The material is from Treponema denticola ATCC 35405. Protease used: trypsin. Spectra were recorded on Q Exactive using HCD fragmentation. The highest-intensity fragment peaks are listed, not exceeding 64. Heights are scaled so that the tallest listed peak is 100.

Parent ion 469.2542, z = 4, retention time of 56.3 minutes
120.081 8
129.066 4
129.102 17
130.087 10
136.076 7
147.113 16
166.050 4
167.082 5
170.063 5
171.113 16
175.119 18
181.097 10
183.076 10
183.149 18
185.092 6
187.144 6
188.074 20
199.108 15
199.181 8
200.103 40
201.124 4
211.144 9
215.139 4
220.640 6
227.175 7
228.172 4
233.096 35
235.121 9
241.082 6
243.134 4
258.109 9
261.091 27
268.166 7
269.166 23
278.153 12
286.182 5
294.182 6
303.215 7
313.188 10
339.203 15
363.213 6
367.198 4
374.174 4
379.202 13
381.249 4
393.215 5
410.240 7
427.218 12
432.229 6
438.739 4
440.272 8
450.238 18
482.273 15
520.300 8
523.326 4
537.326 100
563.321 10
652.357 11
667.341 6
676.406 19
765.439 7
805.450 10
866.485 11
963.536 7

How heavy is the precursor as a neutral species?
The value is 1872.988 Da, the product of (m/z − 1.00728) and 4.

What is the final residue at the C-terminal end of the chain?
It is arginine (R).

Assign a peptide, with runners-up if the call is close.
- AQIPIQEMPTLDPHKR (prob. 99%)

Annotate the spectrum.
537.326 [y4]; 200.103 [b2]; 233.096 [internal EM-CO]; 261.091 [internal EM]; 269.166 [y4++]; 183.149 [internal IP-CO]; 175.119 [y1]; 171.113 [internal PT-CO]; 482.273 [y8++]; 199.108 [internal PT]; 339.203 [internal QIP]; 427.218 [internal PTLD]; 866.485 [y7]; 652.357 [y5]; 181.097 [internal PT-H2O]; 313.188 [b3]; 183.076 [b2-NH3]; 235.121 [internal PH]; 211.144 [internal IP]; 258.109 [internal QE]; 520.300 [y4-NH3]; 440.272 [y3]; 963.536 [y8]; 765.439 [y6]; 410.240 [b4]; 303.215 [y2]; 220.640 [y3++]; 187.144 [internal TL-CO]; 363.213 [internal PHK]; 667.341 [y11-H2O++]; 393.215 [b4-NH3]; 523.326 [b5]; 215.139 [internal TL]